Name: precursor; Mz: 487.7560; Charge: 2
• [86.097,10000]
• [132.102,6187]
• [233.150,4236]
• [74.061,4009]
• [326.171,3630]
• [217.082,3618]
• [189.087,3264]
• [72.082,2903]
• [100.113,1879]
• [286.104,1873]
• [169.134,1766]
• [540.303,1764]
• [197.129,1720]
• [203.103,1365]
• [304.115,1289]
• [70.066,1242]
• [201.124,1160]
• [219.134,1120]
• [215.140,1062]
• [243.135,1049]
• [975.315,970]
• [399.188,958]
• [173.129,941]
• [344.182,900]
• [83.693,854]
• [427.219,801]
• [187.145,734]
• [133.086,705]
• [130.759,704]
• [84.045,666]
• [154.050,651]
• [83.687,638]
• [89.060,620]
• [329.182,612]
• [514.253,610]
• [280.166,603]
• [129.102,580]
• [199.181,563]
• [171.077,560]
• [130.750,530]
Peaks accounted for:
y1 +L: 132.102
y2 +T: 233.150
b2 +SE: 217.082
b3 +S: 304.115
b5 +LP: 514.253
y2-H2O: 215.140
y3-H2O: 344.182
y5-H2O: 540.303
b3-H2O: 286.104
b4-H2O: 399.188
a2: 189.087
int PV-CO: 169.134
int SL-CO: 173.129
int PV: 197.129
int SL: 201.124
int PVE: 326.171
int ESLP: 427.219
imm. P: 70.066
imm. V: 72.082
imm. T: 74.061
imm. E-H2O: 84.045
imm. L/I: 86.097
Proposed peptides:
1) SESLPVETL 99%
Modifications: none; Chemical formula: C42H71N9O17; Precursor mass error: +0.7 ppm; Intensity explained: 79%; Bonds covered: 5 of 8; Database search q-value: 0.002; Protein: Pre-B-cell leukemia transcription factor-interacting protein 1 (PBXIP1, Q96AQ6); Position in protein: 16-24; Taxon: Homo sapiens

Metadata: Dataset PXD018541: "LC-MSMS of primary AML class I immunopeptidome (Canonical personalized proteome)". Material from Homo sapiens was analysed. The sample: material: leukemic blasts; clinical group: acute myeloid leukemia; extract: MHC class I peptides. Enzyme: none (no digestion step). Tandem mass spectra were obtained on Q Exactive HF.